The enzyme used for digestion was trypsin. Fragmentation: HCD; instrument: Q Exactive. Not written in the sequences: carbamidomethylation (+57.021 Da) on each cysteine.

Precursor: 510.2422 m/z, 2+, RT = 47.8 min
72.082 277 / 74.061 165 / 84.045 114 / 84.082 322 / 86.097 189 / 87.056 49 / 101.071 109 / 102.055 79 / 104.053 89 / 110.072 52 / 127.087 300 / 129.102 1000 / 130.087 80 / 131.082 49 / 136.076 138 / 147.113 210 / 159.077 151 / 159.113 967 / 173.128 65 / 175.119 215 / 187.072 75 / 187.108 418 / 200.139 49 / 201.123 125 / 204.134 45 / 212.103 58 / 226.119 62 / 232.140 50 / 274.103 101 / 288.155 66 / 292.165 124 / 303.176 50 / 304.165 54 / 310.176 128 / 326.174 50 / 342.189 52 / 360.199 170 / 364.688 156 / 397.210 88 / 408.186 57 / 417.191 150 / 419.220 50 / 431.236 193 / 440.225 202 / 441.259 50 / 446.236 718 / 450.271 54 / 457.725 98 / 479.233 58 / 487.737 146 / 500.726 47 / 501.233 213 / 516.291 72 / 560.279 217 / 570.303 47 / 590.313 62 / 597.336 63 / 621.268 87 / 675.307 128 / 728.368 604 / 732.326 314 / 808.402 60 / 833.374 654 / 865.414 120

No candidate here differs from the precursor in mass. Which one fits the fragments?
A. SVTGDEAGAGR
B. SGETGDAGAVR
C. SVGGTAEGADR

The answer is A, SVTGDEAGAGR. Matched fragment ions of the b and y series: 12 for A, 2 for B and 4 for C.

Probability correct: 0.99
Assignments:
175.119,y1
232.140,y2
303.176,y3
360.199,y4
431.236,y5
560.279,y6
675.307,y7
732.326,y8
833.374,y9
417.191,y9^2+
187.108,b2
288.155,b3
342.189,y4-18
408.186,y9-18^2+
457.725,y10-18^2+
159.113,a2
501.233,p-18^2+
274.103,internal-TGD
72.082,imm(V)
74.061,imm(T)
84.045,imm(E-18)
102.055,imm(E)